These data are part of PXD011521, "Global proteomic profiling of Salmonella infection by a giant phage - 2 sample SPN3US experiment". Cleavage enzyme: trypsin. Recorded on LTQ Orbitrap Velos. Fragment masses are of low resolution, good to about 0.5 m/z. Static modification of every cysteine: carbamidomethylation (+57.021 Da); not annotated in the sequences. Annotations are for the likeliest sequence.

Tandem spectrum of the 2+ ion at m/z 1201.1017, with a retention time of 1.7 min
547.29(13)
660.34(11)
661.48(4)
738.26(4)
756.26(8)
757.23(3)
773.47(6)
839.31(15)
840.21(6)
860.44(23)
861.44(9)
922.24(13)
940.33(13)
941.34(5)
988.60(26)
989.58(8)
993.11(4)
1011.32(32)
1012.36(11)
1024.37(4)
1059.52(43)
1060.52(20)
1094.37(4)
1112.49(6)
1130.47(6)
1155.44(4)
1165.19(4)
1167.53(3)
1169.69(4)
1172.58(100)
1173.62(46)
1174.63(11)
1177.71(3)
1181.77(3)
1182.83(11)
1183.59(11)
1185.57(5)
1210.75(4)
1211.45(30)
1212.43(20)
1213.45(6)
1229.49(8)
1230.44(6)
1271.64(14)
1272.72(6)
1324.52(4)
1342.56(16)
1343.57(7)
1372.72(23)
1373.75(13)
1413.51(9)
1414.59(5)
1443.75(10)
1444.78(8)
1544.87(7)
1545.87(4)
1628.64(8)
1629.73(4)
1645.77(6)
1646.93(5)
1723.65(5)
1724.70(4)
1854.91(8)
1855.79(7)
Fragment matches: 547.29 [y(5)+] | 660.34 [y(6)+] | 773.47 [y(7)+] | 860.44 [y(8)+] | 1059.52 [y(10)+] | 1172.58 [y(11)+] | 1271.64 [y(12)+] | 1372.72 [y(13)+] | 1443.75 [y(14)+] | 1544.87 [y(15)+] | 1645.77 [y(16)+] | 756.26 [b(9)+] | 1130.47 [b(13)+] | 1229.49 [b(14)+] | 1342.56 [b(15)+] | 1413.51 [b(16)+] | 1628.64 [b(18)+] | 1854.91 [b(20)+] | 738.26 [b(9)-H2O+] | 839.31 [b(10)-H2O+] | 940.33 [b(11)-H2O+] | 1011.32 [b(12)-H2O+] | 1112.49 [b(13)-H2O+] | 1211.45 [b(14)-H2O+] | 1324.52 [b(15)-H2O+] | 1723.65 [b(19)-H2O+] | 988.60 [y(9)+ or y(20)++] | 661.48 [y(6)+ 13C] | 757.23 [b(9)+ 13C] | 861.44 [y(8)+ 13C] | 1012.36 [b(12)-H2O+ 13C] | 1060.52 [y(10)+ 13C] | 1173.62 [y(11)+ 13C] | 1230.44 [b(14)+ 13C] | 1272.72 [y(12)+ 13C] | 1343.57 [b(15)+ 13C] | 1373.75 [y(13)+ 13C] | 1414.59 [b(16)+ 13C] | 1444.78 [y(14)+ 13C] | 1545.87 [y(15)+ 13C] | 1629.73 [b(18)+ 13C] | 1646.93 [y(16)+ 13C] | 1855.79 [b(20)+ 13C]
Top hit: AN(-nh3)DAAGDGTTTATVLAQSIITEGLK
Confidence in the match: 70%
Close rivals: anything else, 30%